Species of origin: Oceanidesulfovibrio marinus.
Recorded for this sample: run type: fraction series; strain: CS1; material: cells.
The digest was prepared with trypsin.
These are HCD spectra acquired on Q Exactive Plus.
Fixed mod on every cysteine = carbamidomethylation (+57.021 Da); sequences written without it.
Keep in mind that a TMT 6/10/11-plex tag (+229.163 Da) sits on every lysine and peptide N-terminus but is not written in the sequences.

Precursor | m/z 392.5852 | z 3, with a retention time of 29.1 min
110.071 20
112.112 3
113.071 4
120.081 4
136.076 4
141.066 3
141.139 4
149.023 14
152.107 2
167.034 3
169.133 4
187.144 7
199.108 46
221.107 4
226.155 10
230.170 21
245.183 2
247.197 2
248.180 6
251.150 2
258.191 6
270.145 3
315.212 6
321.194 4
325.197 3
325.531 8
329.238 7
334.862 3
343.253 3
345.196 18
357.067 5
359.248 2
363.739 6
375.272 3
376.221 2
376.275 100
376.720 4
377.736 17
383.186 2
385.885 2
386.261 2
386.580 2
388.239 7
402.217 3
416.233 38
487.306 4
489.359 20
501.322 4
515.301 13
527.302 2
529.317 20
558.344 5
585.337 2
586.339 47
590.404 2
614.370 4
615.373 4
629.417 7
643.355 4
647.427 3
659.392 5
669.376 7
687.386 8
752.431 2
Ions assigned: 230.170 (tag ion), 245.183 (y2^2), 315.212 (y4-H2O^2), 345.196 (b1), 359.248 (y1-NH3), 376.275 (y1), 386.580 (precursor-H2O^3), 388.239 (a2), 416.233 (b2), 489.359 (y2), 501.322 (a3), 529.317 (b3), 558.344 (a4), 586.339 (b4), 590.404 (y3), 629.417 (y4-H2O), 647.427 (y4), 659.392 (a5), 669.376 (b5-H2O), 687.386 (b5)
Rank 1: DALGTIK [99%]
Calculated mass: 1174.7327 Da
Precursor mass error: +0.9 ppm
Matched intensity: 55%
Organism: Oceanidesulfovibrio marinus
Observed mass: 1174.734 Da
Order taken from the database: none